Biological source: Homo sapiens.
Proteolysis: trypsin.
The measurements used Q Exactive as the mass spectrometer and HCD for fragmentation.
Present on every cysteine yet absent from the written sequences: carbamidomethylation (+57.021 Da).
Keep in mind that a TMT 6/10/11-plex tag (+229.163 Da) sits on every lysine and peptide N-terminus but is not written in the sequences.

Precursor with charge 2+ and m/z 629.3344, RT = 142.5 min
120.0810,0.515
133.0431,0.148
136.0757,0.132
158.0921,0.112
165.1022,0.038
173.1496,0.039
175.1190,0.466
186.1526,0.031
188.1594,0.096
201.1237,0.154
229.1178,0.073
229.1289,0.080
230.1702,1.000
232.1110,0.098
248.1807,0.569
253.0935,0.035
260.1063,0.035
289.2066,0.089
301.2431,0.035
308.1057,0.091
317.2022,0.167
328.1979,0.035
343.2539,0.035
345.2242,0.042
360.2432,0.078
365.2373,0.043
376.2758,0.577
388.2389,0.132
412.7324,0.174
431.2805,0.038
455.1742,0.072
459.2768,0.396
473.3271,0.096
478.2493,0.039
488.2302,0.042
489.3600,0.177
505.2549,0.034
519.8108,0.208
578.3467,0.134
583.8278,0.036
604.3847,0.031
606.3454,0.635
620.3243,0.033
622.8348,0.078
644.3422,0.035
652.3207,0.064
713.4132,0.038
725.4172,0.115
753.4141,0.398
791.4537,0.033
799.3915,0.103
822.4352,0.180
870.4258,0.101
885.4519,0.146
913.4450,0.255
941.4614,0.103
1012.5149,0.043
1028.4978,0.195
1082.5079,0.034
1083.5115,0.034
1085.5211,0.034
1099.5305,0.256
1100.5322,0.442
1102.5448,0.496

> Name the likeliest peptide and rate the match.
SAAFFCVAR (confidence 99%)

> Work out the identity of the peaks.
| m/z | ion |
|---|---|
| 230.1702 | cleaved tag |
| 606.3454 | b4 |
| 120.0810 | immonium F |
| 175.1190 | y1 |
| 753.4141 | b5 |
| 459.2768 | b3 |
| 913.4450 | b6 |
| 317.2022 | b1 |
| 133.0431 | immonium C(cam) |
| 885.4519 | a6 |
| 578.3467 | a4 |
| 388.2389 | b2 |
| 725.4172 | a5 |
| 158.0921 | y1-NH3 |
| 799.3915 | y6 |
| 941.4614 | y8 |
| 870.4258 | y7 |
| 289.2066 | a1 |
| 229.1289 | y2-NH3 |
| 360.2432 | a2 |
| 455.1742 | int FFC |
| 652.3207 | y5 |
| 1012.5149 | b7 |
| 488.2302 | y4-NH3 |
| 345.2242 | y3 |
| 431.2805 | a3 |
| 328.1979 | y3-NH3 |
| 505.2549 | y4 |
| 620.3243 | precursor-H2O 2+ |